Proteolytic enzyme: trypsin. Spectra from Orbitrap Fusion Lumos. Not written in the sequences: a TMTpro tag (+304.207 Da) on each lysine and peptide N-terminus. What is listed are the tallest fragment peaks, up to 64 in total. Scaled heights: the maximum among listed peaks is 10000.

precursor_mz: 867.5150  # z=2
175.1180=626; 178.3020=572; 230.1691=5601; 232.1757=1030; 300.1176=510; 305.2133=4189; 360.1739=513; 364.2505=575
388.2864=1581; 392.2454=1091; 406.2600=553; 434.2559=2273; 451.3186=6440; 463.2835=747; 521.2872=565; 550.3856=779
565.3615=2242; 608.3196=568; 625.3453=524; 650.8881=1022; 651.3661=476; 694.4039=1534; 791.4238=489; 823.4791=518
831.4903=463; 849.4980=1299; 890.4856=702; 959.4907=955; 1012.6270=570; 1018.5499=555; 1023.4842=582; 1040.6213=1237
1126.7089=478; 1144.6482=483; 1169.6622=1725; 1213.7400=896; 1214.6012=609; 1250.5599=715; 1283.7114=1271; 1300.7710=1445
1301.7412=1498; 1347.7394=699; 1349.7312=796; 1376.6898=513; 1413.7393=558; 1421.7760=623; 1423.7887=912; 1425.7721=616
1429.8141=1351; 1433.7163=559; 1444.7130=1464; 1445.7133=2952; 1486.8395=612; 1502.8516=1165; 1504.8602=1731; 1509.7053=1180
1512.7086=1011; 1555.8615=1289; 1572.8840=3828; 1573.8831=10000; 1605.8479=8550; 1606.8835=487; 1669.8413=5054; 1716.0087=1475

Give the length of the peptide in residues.
7 residues in total.

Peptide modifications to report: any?
Nope.

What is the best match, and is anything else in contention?
ESSKENK
How sure: 0.99
Other contenders: -

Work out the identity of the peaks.
- intact tag, 305.2133
- a1, 406.2600
- b1, 434.2559
- y1, 451.3186
- b2, 521.2872
- y2, 565.3615
- b3, 608.3196
- y6(2+), 650.8881
- y3, 694.4039
- a4, 1012.6270
- b4, 1040.6213
- y4, 1126.7089
- b5, 1169.6622
- y5, 1213.7400
- b6, 1283.7114
- y6, 1300.7710

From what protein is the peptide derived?
Leiomodin-1 (Lmod1, Q8BVA4), residues 239 to 245.

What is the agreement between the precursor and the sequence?
Computed m/z 867.5143, giving +0.8 ppm error.

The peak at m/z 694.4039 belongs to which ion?
mz=694.4039; ion=y3; description=the last 3 residues (ENK), charge 1+